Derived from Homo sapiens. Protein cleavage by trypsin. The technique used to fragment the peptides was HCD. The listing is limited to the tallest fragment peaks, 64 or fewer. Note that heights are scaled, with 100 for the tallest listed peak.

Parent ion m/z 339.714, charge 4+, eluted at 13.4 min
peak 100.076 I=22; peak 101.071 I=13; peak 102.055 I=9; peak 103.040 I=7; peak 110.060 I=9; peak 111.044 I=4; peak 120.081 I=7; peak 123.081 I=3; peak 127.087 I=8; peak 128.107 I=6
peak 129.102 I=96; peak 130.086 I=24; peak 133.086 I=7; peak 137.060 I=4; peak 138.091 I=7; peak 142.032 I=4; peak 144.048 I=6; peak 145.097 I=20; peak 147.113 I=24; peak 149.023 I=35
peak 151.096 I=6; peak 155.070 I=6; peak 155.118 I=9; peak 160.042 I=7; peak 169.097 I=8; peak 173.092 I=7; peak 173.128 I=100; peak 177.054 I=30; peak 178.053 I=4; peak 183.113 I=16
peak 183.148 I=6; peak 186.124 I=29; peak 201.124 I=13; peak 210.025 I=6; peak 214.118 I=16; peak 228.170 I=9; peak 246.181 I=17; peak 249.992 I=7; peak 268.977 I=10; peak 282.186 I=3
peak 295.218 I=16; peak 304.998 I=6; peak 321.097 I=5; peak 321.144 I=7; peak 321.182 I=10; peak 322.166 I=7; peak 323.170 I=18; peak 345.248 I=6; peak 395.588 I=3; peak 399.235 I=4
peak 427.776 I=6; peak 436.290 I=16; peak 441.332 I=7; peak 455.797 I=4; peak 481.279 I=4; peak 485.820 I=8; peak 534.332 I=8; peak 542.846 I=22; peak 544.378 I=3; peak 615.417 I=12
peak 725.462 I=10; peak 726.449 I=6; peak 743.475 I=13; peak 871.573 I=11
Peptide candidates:
1. ATVNVKQAAKVVK, probability 99%
Organism: Homo sapiens | Observed mass: 1354.827 Da | Residues the ladder does not order: A1-T2, A9-K10
Labelled peaks:
- 173.128: y3++
- 129.102: y1-H2O
- 130.086: y1-NH3
- 147.113: y1
- 542.846: y10++
- 145.097: a2
- 246.181: y2
- 436.290: y8++
- 101.071: imm. Q
- 743.475: y7
- 615.417: y6
- 871.573: y8
- 228.170: y2-H2O
- 534.332: y10-NH3++
- 485.820: y9++
- 173.092: b2
- 726.449: y7-NH3
- 345.248: y3
- 427.776: y8-NH3++
- 399.235: int. KQAA
- 544.378: y5